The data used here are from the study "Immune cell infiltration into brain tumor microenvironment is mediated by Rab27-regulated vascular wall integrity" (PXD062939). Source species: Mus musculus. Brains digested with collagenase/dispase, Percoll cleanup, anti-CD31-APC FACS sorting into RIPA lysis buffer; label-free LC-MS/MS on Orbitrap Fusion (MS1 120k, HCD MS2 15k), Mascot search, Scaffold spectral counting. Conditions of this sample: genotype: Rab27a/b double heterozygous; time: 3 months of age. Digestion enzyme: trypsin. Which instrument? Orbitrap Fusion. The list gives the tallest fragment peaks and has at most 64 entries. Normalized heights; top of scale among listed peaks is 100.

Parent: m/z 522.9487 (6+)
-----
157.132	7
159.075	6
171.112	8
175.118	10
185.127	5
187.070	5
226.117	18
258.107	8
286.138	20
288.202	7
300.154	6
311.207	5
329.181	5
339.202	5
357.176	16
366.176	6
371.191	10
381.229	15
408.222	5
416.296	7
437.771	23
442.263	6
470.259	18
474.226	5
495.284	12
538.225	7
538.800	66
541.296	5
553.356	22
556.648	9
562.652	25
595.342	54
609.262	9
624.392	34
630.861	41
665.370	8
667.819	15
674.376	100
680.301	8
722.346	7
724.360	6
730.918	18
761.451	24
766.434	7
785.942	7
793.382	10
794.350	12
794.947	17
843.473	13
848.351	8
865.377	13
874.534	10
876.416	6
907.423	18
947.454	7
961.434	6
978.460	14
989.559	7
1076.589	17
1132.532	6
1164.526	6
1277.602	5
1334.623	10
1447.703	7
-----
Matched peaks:
y12++ 674.376
y9++ 538.800
y10++ 595.342
y11++ 630.861
y5+ 624.392
y16+++ 562.652
y6+ 761.451
y7++ 437.771
y4+ 553.356
b3+ 286.138
b5+ 470.259
y13++ 730.918
int PGA 226.117
y15++ 794.947
y9+ 1076.589
b4+ 357.176
y6++ 381.229
b14++ 667.819
y16++ 843.473
y8++ 495.284
int ADAL 371.191
y7+ 874.534
b14+ 1334.623
y1+ 175.118
int ADA 258.107
b2+ 171.112
y12-H2O++ 665.370
y3+ 416.296
b15+ 1447.703
int AL-CO 157.132
y14++ 766.434
y8+ 989.559
y15-H2O++ 785.942
y2+ 288.202
int SA 159.075
b15++ 724.360
a5+ 442.263
int HLD 366.176
int DAL 300.154
a4+ 329.181
b6+ 541.296
int AL 185.127
int LPGA 339.202
int AD 187.070
Proposed peptides:
1. VADALANAAGHLDDLPGALSALSDLHAHKLR: 0.99
Modifications: none
Elemental formula: C136H222N42O43
Calculated mass: 3131.6476 Da
Error: +0.3 ppm
Intensity explained: 82%
Bond coverage: 22 of 30
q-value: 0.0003
Measured neutral mass: 3131.649 Da